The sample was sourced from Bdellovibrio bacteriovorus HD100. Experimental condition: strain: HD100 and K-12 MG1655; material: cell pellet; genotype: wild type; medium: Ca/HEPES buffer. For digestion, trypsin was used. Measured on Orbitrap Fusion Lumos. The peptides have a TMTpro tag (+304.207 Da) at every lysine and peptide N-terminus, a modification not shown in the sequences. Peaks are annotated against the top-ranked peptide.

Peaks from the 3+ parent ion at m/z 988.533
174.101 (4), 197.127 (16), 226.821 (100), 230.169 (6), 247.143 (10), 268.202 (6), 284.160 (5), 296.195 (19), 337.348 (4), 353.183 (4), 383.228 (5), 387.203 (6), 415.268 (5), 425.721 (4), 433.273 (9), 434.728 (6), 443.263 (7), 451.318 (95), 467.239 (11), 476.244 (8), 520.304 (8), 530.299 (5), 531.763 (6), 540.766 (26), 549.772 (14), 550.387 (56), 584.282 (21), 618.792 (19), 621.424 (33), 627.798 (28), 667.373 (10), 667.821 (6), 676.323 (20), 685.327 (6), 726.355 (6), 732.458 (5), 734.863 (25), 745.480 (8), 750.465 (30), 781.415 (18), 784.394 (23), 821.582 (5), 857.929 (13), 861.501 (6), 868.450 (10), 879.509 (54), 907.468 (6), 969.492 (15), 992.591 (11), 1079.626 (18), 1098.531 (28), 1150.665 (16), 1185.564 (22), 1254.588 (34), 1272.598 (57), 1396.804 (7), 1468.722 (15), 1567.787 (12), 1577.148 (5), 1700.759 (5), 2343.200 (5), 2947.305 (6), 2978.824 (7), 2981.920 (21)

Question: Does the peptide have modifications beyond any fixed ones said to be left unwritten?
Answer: No.

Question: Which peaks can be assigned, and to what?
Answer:
ion	m/z
PV internal	197.13
VF internal	247.14
SPV internal	284.16
PVV internal	296.20
SPVV internal	383.23
b1	433.27
PVVF internal	443.26
y1	451.32
b2	520.30
y2	550.39
y3	621.42
b3	667.37
y4-H2O	732.46
y4	750.47
b4	781.42
y5-H2O	861.50
b5	868.45
y5	879.51
b6	969.49
y6	992.59
y7	1079.63
b7	1098.53
y8	1150.67
b8	1185.56
b9-H2O	1254.59
b9	1272.60
y10	1396.80
b11	1468.72
b12	1567.79

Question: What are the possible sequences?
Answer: QSFNSTESSPVVFVASIEEAVK
Assignment confidence: 99%

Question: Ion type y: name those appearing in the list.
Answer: y1, y2, y3, y4, y5, y6, y7, y8 and y10.